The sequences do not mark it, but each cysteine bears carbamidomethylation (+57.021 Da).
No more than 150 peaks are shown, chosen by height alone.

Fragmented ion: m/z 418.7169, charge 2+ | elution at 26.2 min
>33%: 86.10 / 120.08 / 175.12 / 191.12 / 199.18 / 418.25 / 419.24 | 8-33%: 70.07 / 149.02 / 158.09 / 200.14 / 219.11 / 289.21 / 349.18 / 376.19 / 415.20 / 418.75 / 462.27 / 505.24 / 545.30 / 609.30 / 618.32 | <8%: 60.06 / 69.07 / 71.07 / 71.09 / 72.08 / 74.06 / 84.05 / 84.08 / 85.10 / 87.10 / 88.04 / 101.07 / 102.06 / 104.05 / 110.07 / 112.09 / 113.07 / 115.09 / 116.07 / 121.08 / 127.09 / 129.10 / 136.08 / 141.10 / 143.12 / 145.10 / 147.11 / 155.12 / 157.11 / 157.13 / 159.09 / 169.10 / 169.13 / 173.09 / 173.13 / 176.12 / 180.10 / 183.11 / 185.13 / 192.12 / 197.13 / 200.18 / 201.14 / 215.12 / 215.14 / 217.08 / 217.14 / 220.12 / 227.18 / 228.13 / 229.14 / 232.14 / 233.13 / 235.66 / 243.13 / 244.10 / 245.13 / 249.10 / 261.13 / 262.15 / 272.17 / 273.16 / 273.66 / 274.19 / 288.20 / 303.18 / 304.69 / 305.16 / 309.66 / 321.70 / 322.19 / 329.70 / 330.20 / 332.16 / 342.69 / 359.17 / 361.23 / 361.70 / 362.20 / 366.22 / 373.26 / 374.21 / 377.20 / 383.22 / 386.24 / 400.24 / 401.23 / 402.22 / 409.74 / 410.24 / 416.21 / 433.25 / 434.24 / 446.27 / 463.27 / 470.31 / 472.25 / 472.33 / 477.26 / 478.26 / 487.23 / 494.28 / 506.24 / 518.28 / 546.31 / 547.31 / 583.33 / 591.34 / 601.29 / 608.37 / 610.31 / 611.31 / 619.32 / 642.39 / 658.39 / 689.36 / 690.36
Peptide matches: {"FALENSR": "almost certain"}
Modified residues: none | Chemical formula: C36H57N11O12 | Precursor error: +0.5 ppm | Matched intensity: 44% | Protein: ATP-dependent Clp protease proteolytic subunit (clpP, Q0RPH2) | Residues: 137-143 | Species: Frankia alni | Order taken from the database: none
Peak identities: [(175.12, "y1"), (262.15, "y2"), (376.19, "y3"), (505.24, "y4"), (618.32, "y5"), (309.66, "y5^2"), (689.36, "y6"), (219.11, "b2"), (157.11, "y1-18"), (158.09, "y1-17"), (245.13, "y2-17"), (359.17, "y3-17"), (487.23, "y4-18"), (601.29, "y5-17"), (191.12, "a2"), (157.13, "int(AL-28)"), (185.13, "int(AL)"), (215.14, "int(LE-28)"), (243.13, "int(LE)"), (84.05, "imm E-18"), (86.10, "imm L/I"), (102.06, "imm E"), (112.09, "imm R-17"), (120.08, "imm F"), (87.10, "imm L/I isotope"), (121.08, "imm F isotope"), (159.09, "y1-17 isotope"), (176.12, "y1 isotope"), (192.12, "a2 isotope"), (220.12, "b2 isotope"), (377.20, "y3 isotope"), (506.24, "y4 isotope"), (619.32, "y5 isotope"), (690.36, "y6 isotope")]
Likely also present: IIM[+15.9949]ISSR, charge 2, m/z 418.24; its peaks: b2 227.18, y3 349.18, b3 374.21, y4 462.27, y5 609.30

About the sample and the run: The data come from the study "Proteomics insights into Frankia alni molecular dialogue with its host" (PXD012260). Taxonomy: Frankia alni ACN14a. Experimental condition: strain: ACN14a. Digestion of the proteins employed trypsin. The instrument was Q Exactive.